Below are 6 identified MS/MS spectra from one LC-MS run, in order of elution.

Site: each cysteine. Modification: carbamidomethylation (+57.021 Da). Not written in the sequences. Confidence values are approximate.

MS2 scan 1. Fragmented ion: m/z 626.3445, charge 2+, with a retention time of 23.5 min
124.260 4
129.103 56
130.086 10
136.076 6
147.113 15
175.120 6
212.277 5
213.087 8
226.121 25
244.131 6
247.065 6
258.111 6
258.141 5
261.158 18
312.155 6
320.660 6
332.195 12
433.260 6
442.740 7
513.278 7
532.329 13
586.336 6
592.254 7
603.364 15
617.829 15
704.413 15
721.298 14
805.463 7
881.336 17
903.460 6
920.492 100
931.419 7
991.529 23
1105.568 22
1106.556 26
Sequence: RYIVATTDANK
Reliability: almost certain, 99%
Mods: none; Elemental formula: C54H90N16O18; Precursor mass error: +10.0 ppm; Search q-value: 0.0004
Marked peaks: y1-H2O (129.103), y1-NH3 (130.086), imm(Y) (136.076), y1 (147.113), y2-NH3 (244.131), y2 (261.158), y3 (332.195), b3 (433.260), b4 (532.329), b5-NH3 (586.336), b5 (603.364), parent-NH3²⁺ (617.829), b6 (704.413), b7 (805.463), b8-NH3 (903.460), b8 (920.492), b9 (991.529), b10 (1105.568)

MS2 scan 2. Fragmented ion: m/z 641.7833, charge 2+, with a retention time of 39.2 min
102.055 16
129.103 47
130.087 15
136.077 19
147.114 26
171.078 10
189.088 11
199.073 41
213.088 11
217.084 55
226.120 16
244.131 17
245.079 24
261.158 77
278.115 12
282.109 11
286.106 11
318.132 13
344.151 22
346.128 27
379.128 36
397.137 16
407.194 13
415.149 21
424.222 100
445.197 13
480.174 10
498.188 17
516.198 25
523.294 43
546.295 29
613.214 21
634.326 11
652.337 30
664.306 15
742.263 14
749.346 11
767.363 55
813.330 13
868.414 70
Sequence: (-17.03)-QSSETDEVYNK
Reliability: almost certain, 99%
Mods: cyclisation to pyroglutamate on the N-terminus; Elemental formula: C53H79N13O24; Precursor mass error: +12.4 ppm; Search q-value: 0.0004
Marked peaks: imm(E) (102.055), y1-H2O (129.103), y1-NH3 (130.087), imm(Y) (136.077), y1 (147.114), a2 (171.078), int SE-CO (189.088), b2 (199.073), int SE (217.084), y2-NH3 (244.131), int DE (245.079), y2 (261.158), int YN (278.115), b3 (286.106), int SET (318.132), int DEV (344.151), int ETD (346.128), b4-H2O (397.137), y3-NH3 (407.194), b4 (415.149), y3 (424.222), int TDEV (445.197), b5-H2O (498.188), b5 (516.198), y4 (523.294), b6-H2O (613.214), y5-H2O (634.326), y5 (652.337), b7-H2O (742.263), y6 (767.363), y7 (868.414)

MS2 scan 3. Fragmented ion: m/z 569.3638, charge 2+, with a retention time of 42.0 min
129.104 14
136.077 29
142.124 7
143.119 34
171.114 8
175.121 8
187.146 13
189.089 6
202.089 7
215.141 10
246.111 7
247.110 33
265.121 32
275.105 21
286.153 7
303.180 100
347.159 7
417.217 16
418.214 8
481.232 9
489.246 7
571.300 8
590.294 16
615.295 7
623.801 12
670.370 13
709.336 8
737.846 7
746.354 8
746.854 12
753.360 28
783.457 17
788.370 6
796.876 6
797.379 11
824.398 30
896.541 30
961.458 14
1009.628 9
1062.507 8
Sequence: KIILVNPANR
Reliability: highly likely, 90%
Mods: none; Elemental formula: C51H92N16O13; Precursor mass error: +8.8 ppm; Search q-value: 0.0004
Marked peaks: y1 (175.121), y5²⁺ (286.153), y5 (571.300), y6 (670.370), y7 (783.457), y8 (896.541), y9 (1009.628)

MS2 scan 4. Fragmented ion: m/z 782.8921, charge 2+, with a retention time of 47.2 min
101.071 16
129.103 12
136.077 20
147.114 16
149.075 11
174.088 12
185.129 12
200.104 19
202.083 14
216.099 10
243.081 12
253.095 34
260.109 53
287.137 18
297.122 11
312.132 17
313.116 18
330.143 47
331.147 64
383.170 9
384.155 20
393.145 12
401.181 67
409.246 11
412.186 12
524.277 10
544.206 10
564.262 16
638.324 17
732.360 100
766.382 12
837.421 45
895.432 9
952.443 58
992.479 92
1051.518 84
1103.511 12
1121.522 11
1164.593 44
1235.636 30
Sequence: NSQAIVDAQNDYVK
Reliability: almost certain, 99%
Mods: none; Elemental formula: C66H105N19O25; Precursor mass error: +10.7 ppm; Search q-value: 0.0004
Marked peaks: imm(Q) (101.071), y1-H2O (129.103), imm(Y) (136.077), y1 (147.114), a2 (174.088), int AI (185.129), int QA (200.104), b2 (202.083), int SQ (216.099), int SQA (287.137), b3-H2O (312.132), b3-NH3 (313.116), b3 (330.143), b4-H2O (383.170), b4-NH3 (384.155), int NDY (393.145), b4 (401.181), y3 (409.246), y4 (524.277), y5 (638.324), y6 (766.382), y7 (837.421), y8 (952.443), y9 (1051.518), y10 (1164.593), y11 (1235.636)

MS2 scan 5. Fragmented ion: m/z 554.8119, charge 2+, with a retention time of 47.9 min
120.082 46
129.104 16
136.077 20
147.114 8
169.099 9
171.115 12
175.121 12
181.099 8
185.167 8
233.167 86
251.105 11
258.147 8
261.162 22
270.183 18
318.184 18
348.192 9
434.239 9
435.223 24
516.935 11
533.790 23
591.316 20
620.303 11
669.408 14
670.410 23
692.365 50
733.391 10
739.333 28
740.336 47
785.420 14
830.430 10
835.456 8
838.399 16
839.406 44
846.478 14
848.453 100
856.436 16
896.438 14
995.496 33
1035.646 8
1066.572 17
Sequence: FIGVTGVSGSGK
Reliability: highly likely, 90%
Mods: none; Elemental formula: C49H81N13O16; Precursor mass error: +15.2 ppm; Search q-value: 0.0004
Marked peaks: imm(F) (120.082), y1-H2O (129.104), y1 (147.114), int IG (171.115), a2 (233.167), int GVT (258.147), b2 (261.162), int IGV (270.183), b3 (318.184), y4 (348.192), y5 (435.223), y7 (591.316), y8 (692.365), y10 (848.453)

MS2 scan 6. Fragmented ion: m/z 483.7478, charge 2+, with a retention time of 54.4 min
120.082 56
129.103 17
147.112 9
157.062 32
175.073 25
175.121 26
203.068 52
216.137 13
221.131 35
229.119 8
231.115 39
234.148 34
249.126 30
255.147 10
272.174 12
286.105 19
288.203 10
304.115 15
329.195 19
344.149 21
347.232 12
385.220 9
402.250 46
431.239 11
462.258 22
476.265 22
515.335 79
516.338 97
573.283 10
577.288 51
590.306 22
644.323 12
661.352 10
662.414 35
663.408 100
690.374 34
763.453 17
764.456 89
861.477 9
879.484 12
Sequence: EFLDDISK
Reliability: almost certain, 99%
Mods: none; Elemental formula: C43H67N9O16; Precursor mass error: +10.8 ppm; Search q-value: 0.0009
Marked peaks: imm(F) (120.082), y1-H2O (129.103), y1 (147.112), y2-H2O (216.137), y2 (234.148), a2 (249.126), int LDD (344.149), y3 (347.232), y4 (462.258), y5 (577.288), y6 (690.374)
Probably mixed in: SDTFINLR (2+), giving y1 (175.121), b2 (203.068), y2 (288.203), b3 (304.115), y3 (402.250), y4 (515.335), y6 (763.453)

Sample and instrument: Proteins were proteolysed with trypsin. These are HCD spectra acquired on Orbitrap Fusion Lumos.